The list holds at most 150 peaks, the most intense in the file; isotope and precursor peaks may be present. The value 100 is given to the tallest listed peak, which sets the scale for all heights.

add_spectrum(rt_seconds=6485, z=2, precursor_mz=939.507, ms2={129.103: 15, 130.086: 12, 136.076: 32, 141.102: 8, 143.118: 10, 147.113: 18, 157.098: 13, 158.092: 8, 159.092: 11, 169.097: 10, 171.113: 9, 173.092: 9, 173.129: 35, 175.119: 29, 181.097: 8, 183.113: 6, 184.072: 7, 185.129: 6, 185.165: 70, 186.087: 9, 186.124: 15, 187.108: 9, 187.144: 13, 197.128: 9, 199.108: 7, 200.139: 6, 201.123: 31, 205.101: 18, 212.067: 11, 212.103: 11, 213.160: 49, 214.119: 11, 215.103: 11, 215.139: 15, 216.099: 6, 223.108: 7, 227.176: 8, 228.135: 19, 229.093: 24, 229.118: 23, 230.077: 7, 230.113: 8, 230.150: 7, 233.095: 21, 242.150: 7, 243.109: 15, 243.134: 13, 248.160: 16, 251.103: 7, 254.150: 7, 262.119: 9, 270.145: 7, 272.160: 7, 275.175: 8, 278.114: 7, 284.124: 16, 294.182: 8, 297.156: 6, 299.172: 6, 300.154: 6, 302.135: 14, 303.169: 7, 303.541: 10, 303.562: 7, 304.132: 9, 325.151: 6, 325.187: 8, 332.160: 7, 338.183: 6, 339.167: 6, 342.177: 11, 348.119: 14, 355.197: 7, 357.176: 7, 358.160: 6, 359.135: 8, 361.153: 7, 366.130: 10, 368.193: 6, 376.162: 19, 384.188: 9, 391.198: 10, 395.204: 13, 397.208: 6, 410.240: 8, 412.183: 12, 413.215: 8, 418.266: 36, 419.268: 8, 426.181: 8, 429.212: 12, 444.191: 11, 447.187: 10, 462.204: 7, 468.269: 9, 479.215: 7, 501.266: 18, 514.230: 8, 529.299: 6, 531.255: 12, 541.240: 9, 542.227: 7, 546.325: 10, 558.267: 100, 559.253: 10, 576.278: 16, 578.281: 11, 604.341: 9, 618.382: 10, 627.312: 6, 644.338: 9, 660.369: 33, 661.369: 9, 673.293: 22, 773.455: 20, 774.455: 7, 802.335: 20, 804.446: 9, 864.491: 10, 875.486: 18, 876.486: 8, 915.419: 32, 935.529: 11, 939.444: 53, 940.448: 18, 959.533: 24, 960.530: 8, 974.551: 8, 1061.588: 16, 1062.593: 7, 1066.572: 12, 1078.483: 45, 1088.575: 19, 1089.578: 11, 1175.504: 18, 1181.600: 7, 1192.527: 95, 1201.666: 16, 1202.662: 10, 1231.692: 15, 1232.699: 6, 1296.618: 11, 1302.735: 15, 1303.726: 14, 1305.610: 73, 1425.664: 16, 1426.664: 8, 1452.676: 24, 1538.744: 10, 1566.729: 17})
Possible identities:
  VIVDSYLEWLNQGITK (confidence 0.99)
Molecular formula: C87H136N20O26; Explained intensity: 25%; Bonds covered: 10 of 15
Fragment ions: 147.113: y1, 248.160: y2, 418.266: y4, 546.325: y5, 660.369: y6, 773.455: y7, 959.533: y8, 1088.575: y9, 1201.666: y10, 213.160: b2, 129.103: y1-H2O, 130.086: y1-NH3, 230.150: y2-H2O, 529.299: y5-NH3, 185.165: a2, 254.150: internal-GIT-H2O, 272.160: internal-GIT, 284.124: internal-VDS-H2O, 299.172: internal-QGI, 302.135: internal-VDS, 348.119: internal-DSY-H2O, 366.130: internal-DSY, 413.215: internal-LNQG, 429.212: internal-LEW, 479.215: internal-DSYL, 136.076: imm Y, 159.092: imm W, 419.268: y4 13C, 661.369: y6 13C, 774.455: y7 13C, 960.530: y8 13C, 1089.578: y9 13C, 1202.662: y10 13C
Looks chimeric with: TMATGIAGLSVAADSLSAIK (2+, m/z 939.00): 233.095: b2, 304.132: b3, 462.204: b5, 618.382: y6, 804.446: y8, 875.486: y9, 974.551: y10, 1061.588: y11, 1231.692: y13, 1302.735: y14

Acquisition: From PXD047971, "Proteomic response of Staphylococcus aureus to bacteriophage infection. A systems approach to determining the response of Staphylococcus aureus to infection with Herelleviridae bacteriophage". The analysed material came from Staphylococcus aureus. Sample details: strain: SA191REV (sequence type 239); material: cells; medium: LB. Protease for the digest: trypsin. Measurements were performed with Q Exactive HF as the instrument.